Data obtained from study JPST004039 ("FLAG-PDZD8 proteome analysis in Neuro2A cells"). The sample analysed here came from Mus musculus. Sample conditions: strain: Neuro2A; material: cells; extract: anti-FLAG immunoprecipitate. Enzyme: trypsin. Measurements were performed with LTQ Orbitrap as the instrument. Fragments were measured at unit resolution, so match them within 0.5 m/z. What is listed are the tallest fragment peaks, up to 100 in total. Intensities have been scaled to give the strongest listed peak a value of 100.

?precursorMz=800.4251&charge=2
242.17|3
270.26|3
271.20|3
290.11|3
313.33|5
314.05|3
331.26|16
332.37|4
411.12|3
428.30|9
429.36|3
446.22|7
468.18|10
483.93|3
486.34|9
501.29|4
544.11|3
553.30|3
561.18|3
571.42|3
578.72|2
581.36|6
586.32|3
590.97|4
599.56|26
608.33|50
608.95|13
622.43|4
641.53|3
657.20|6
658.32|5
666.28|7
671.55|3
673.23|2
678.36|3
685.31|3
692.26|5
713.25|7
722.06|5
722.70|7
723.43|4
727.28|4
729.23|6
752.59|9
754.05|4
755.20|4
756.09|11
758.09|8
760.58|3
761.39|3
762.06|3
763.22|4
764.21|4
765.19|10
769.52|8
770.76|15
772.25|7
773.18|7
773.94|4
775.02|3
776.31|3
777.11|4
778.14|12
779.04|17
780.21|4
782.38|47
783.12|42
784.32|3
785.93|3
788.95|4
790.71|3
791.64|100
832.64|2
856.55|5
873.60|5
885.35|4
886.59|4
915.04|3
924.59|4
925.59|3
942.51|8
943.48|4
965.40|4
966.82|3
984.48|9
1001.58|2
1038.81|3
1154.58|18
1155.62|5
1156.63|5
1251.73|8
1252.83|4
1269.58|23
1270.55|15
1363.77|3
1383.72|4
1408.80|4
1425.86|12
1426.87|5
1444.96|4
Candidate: (cam)-VIDTIKTNPDDRR
Conf.: fairly confident
Modifications: carbamidomethylation on the N-terminus
Chemical formula: C66H114N22O24
Monoisotopic mass: 1598.8376 Da
Precursor error: -1.2 ppm
Share of listed intensity explained: 47%
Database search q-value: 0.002
From protein: Thymidylate synthase (Tyms, P07607)
Identified fragments: 242.17 a2, 270.26 b2, 313.33 y2-H2O, 331.26 y2, 428.30 y3-H2O or y7-H2O++, 446.22 y3, 468.18 b4-H2O, 486.34 b4, 561.18 y4, 571.42 a5, 581.36 b5-H2O, 599.56 b5 or y10-H2O++, 608.33 y10++, 791.64 prec-H2O++, 873.60 y7, 924.59 b8-H2O, 942.51 b8, 943.48 b8 13C, 984.48 y8-NH3, 1001.58 y8, 1154.58 b10, 1155.62 b10 13C, 1251.73 b11-H2O, 1252.83 b11-H2O 13C, 1269.58 b11, 1270.55 b11 13C, 1408.80 b12-NH3, 1425.86 b12